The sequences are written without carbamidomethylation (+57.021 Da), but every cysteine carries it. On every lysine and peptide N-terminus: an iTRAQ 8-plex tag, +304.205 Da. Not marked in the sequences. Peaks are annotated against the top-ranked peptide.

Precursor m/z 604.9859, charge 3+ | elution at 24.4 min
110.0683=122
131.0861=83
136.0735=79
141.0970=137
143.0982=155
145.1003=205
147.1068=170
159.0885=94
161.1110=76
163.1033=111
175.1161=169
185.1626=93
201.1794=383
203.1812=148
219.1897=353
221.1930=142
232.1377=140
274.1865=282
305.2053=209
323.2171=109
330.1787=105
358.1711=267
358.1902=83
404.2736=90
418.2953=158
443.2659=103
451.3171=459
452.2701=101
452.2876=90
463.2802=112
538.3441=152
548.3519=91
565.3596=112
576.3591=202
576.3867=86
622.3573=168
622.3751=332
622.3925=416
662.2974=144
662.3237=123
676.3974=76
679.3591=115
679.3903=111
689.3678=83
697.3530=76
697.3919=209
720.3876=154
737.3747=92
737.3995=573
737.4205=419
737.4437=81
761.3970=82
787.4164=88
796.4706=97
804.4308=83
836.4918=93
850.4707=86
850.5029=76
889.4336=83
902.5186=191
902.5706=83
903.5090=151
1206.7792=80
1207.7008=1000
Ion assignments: 175.1161 = y1+ +R | 274.1865 = y2+ +V | 662.2974 = y6+ | 889.4336 = y8+ +QV | 452.2876 = b1+ +F | 697.3919 = b4+ +GST | 679.3591 = b4-H2O+
Proposed peptide: FGSTVQQVASDDVR (very likely)
Modifications: only the fixed ones
Molecular formula: C70[13C]7H125N22[15N]O27
Theoretical neutral mass: 1811.9320 Da
Bond coverage: 6 of 13
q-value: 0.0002
Organism: Arachis hypogaea
Neutral mass: 1811.936 Da
Stretches of unproven order: G2-T4, V5-Q6, Q7-V8, A9-D12

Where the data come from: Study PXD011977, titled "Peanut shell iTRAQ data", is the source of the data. Sample origin: Arachis hypogaea. Sample conditions: run type: fraction series; material: shell; extract: high-pH reversed-phase peptide fraction; itraq channels: mixed treatment conditions. The protease used was trypsin. The data come from TripleTOF 5600.